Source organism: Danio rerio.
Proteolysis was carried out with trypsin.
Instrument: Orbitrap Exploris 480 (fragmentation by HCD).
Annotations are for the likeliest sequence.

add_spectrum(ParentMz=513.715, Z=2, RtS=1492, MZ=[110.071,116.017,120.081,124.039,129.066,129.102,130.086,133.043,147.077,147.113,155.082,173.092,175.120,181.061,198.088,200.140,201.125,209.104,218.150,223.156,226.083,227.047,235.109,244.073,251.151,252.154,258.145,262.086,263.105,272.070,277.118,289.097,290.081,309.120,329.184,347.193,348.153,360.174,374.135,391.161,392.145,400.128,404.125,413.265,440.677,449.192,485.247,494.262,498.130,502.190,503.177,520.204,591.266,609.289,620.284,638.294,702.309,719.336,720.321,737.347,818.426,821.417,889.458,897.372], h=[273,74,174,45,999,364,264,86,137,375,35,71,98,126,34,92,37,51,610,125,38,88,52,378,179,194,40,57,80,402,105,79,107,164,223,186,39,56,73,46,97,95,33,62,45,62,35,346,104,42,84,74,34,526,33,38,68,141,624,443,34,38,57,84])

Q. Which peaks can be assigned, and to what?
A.
  147.113 y(1)
  218.150 y(2)
  347.193 y(3)
  494.262 y(4)
  609.289 y(5)
  737.347 y(6)
  897.372 y(7)
  449.192 y(7)++
  290.081 b(2)
  129.102 y(1)-H2O
  130.086 y(1)-NH3
  200.140 y(2)-H2O
  201.125 y(2)-NH3
  329.184 y(3)-H2O
  719.336 y(6)-H2O
  720.321 y(6)-NH3
  360.174 y(6)-H2O++
  440.677 y(7)-NH3++
  272.070 b(2)-H2O
  400.128 b(3)-H2O
  262.086 a(2)
  235.109 internal-DF-CO
  263.105 internal-DF
  277.118 internal-FE
  289.097 internal-C[+57.0215]Q
  348.153 internal-FEA
  374.135 internal-DFE-H2O
  391.161 internal-QDF
  392.145 internal-DFE
  404.125 internal-C[+57.0215]QD
  520.204 internal-QDFE
  120.081 imm. F
  133.043 imm. C(cam)

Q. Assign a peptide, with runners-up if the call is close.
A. EC[+57.0215]QDFEAK (99%)

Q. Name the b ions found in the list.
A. b2.